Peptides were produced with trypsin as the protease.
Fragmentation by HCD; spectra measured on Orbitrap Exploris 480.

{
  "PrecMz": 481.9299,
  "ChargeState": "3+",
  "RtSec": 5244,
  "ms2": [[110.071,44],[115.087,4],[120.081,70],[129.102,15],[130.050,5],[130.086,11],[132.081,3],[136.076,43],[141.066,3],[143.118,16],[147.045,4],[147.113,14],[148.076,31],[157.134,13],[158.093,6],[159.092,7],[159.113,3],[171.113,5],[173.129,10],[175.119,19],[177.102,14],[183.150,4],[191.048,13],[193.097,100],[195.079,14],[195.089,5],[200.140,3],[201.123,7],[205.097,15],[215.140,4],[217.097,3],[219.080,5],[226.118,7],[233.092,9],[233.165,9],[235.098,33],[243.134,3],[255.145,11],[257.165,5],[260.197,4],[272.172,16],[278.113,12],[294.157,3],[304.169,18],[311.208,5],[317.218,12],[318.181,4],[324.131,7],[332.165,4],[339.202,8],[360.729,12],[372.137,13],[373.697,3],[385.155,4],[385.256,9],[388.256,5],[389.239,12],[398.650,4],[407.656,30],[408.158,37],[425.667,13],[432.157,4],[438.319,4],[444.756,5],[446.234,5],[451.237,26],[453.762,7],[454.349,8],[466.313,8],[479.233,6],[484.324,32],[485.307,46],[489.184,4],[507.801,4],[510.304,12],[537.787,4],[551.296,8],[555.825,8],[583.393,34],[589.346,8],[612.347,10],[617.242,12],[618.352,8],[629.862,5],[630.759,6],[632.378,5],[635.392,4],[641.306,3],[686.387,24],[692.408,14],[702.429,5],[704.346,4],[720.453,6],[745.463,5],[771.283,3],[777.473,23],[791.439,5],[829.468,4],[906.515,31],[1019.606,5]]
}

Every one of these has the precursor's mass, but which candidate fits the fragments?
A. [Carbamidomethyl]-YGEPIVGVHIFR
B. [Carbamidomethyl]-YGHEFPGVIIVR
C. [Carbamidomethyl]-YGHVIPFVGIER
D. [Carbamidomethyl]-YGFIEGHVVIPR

D, [Carbamidomethyl]-YGFIEGHVVIPR. Matched b and y ions by option: 3 for A, 3 for B, 3 for C and 15 for D.

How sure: 85%
Peak identities:
110.071: immonium H
120.081: immonium F
136.076: immonium Y
158.093: y_1-NH3
175.119: y_1
177.102: GF-CO internal
193.097: a_1
195.089: GH internal
205.097: GF internal
215.140: IE-CO internal
243.134: IE internal
255.145: y_2-NH3
272.172: y_2
278.113: b_2
294.157: GHV internal
318.181: GFI internal
324.131: EGH internal
360.729: y_6++
385.256: y_3
389.239: y_7++
444.756: y_8-H2O++
453.762: y_8++
466.313: y_4-H2O
484.324: y_4
510.304: y_9++
583.393: y_5
612.347: y_11++
720.453: y_6
777.473: y_7
906.515: y_8
1019.606: y_9